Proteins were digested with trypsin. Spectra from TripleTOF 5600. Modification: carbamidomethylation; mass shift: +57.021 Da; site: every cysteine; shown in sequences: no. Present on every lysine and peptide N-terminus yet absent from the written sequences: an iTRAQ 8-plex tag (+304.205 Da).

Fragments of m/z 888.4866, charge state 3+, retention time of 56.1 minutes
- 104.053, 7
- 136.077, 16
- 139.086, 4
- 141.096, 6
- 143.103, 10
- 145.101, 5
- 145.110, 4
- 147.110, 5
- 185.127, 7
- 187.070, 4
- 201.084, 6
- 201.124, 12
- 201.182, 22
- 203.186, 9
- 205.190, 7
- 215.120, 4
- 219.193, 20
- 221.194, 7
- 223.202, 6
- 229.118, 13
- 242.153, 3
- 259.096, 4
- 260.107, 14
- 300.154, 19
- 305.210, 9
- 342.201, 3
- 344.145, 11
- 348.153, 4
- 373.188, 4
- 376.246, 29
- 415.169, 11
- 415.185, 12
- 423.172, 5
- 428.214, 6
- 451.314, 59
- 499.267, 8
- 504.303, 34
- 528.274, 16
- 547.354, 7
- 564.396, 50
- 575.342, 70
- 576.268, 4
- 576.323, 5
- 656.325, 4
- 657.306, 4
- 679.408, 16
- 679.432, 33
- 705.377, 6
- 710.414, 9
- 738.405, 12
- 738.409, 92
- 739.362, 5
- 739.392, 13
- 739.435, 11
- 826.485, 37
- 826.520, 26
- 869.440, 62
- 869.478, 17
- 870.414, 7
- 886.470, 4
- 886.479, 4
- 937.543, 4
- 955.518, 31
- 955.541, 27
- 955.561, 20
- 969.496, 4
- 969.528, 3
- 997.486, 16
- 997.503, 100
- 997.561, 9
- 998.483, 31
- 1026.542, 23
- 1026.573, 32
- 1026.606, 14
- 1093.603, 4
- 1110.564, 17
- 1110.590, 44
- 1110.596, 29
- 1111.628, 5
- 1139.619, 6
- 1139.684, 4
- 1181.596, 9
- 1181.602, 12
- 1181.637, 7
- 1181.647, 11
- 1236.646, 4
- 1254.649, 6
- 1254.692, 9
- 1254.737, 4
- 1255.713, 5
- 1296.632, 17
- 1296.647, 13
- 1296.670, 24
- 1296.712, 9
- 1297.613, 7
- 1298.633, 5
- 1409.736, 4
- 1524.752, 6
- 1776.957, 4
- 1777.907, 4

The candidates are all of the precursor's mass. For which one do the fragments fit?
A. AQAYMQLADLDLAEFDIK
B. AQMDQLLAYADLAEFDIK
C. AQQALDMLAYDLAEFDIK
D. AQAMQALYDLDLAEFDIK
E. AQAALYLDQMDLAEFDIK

A, namely AQAYMQLADLDLAEFDIK.

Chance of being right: 0.99
Identified fragments: {"y1 +K": 451.314, "y2 +I": 564.396, "y3 +D": 679.432, "y4 +F": 826.485, "y5 +E": 955.541, "y6 +A": 1026.573, "y7 +L": 1139.684, "y8 +D": 1254.692, "b1 +A": 376.246, "b2 +Q": 504.303, "b3 +A": 575.342, "b4 +Y": 738.409, "b5 +M": 869.440, "b6 +Q": 997.503, "b7 +L": 1110.590, "b8 +A": 1181.637, "b9 +D": 1296.647, "b10 +L": 1409.736, "b11 +D": 1524.752, "y5-18": 937.543, "y13-18": 1776.957, "a3": 547.354, "a4": 710.414, "int LA": 185.127, "int AD": 187.070, "int AE": 201.084, "int DL-28": 201.124, "int DL": 229.118, "int MQ": 260.107, "int LAD": 300.154, "int LDL": 342.201, "int DLD": 344.145, "int AEF": 348.153, "int MQL": 373.188, "int QLAD": 428.214, "imm M": 104.053, "imm Y": 136.077, "whole tag": 305.210}